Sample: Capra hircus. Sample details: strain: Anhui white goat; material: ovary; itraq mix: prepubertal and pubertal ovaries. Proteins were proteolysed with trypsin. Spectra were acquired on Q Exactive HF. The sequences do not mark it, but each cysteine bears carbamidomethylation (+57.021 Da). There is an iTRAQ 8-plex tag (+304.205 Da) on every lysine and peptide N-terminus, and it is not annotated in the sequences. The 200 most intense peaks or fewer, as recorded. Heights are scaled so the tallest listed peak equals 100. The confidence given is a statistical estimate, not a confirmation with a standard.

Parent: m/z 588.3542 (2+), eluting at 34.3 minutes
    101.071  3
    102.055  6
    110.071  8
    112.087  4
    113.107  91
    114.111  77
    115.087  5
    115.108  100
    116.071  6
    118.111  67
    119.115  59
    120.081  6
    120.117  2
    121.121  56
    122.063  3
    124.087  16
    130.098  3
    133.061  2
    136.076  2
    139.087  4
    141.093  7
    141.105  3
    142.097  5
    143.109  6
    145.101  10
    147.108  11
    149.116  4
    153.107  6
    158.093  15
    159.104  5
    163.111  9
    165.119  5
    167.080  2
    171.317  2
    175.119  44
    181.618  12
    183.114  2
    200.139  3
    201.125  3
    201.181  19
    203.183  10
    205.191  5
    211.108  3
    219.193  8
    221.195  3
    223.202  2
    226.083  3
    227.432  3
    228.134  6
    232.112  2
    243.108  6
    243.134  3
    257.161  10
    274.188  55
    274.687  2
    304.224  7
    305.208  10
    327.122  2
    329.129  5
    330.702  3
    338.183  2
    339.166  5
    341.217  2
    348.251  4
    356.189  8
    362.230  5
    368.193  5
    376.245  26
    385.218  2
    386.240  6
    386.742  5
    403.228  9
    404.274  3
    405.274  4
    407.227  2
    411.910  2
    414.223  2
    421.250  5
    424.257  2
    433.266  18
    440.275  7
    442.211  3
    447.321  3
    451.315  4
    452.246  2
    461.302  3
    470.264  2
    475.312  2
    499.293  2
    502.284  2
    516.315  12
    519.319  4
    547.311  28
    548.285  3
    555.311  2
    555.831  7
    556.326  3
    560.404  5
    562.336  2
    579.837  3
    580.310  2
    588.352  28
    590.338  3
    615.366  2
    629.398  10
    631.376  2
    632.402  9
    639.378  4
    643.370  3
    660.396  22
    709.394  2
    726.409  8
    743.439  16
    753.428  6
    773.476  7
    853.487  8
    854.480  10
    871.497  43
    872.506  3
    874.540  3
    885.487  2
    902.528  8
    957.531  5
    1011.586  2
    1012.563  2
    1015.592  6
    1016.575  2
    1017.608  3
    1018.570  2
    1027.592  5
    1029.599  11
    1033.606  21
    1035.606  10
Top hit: QNLIEVR
Assignment confidence: 99%
Modified residues: only the fixed ones; Elemental formula: C44[13C]7H90N15[15N]O15; Calculated mass: 1174.6977 Da; Bond coverage: 6 of 6; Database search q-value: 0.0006; Precursor neutral mass: 1174.694 Da; Residues the ladder does not order: none
Ion assignments: 101.071 -> Q immonium | 102.055 -> E immonium | 112.087 -> R-NH3 immonium | 113.107 -> reporter | 114.111 -> reporter | 115.108 -> reporter | 118.111 -> reporter | 119.115 -> reporter | 120.117 -> reporter | 121.121 -> reporter | 158.093 -> y1-NH3 | 175.119 -> y1 | 257.161 -> y2-NH3 | 274.188 -> y2 | 341.217 -> NLI internal | 385.218 -> y3-H2O | 403.228 -> y3 | 405.274 -> a1 | 433.266 -> b1 | 499.293 -> y4-NH3 | 516.315 -> y4 | 519.319 -> a2 | 547.311 -> b2 | 579.837 -> p-NH3++ | 588.352 -> p++ | 629.398 -> y5 | 632.402 -> a3 | 643.370 -> b3-NH3 | 660.396 -> b3 | 726.409 -> y6-NH3 | 743.439 -> y6 | 773.476 -> b4 | 885.487 -> b5-NH3 | 902.528 -> b5